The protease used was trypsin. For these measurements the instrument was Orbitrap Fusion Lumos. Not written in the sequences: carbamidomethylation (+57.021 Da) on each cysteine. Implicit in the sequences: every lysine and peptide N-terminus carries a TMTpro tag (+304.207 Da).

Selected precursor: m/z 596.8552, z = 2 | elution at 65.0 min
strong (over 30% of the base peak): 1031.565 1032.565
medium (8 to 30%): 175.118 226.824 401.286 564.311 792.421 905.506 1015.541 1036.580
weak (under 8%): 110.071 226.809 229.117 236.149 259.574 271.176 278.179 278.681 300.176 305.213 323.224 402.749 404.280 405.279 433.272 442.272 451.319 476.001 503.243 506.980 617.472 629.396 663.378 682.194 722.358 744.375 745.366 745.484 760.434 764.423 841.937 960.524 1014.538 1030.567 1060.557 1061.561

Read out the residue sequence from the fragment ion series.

Given a precursor m/z of 596.8552 and a charge of 2+, the neutral mass equals 1191.696 Da.

y series, read from the C-terminus, starting from water plus a proton (19.018):
y1 175.118: +156.100 = R
y3 401.286: +226.168 = maybe L/I + L/I
y5 629.396: +228.110 = a gap consistent with D + L/I, or E + V, or M + P
y6 760.434: +131.038 = M
Last y -> MH+ (whole peptide): 432.27 = Q with the terminal +304.21

b fragments, read from the N-terminus, starting with one proton (1.007):
b1 433.272: +432.265 = Q with the terminal +304.21
b2 564.311: +131.039 = M
b3 663.378: +99.067 = V
b4 792.421: +129.043 = E
b5 905.506: +113.085 = L/I
Difference between MH+ less water and the last b ion: 269.19 = a gap consistent with L/I + R

From b 905.506, y 175.118 and the neutral mass: 113.09 = L/I

Record: peptide QMVEILR, matched; mass 1191.697 Da, calculated. Telling L from I takes more than these masses.

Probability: 0.99
Peak labels: y1 = 175.12; y2-NH3 = 271.18; whole tag = 305.21; y3 = 401.29; a1 = 405.28; b1 = 433.27; b2 = 564.31; y5 = 629.40; b3 = 663.38; y6 = 760.43; a4 = 764.42; b4 = 792.42; b5 = 905.51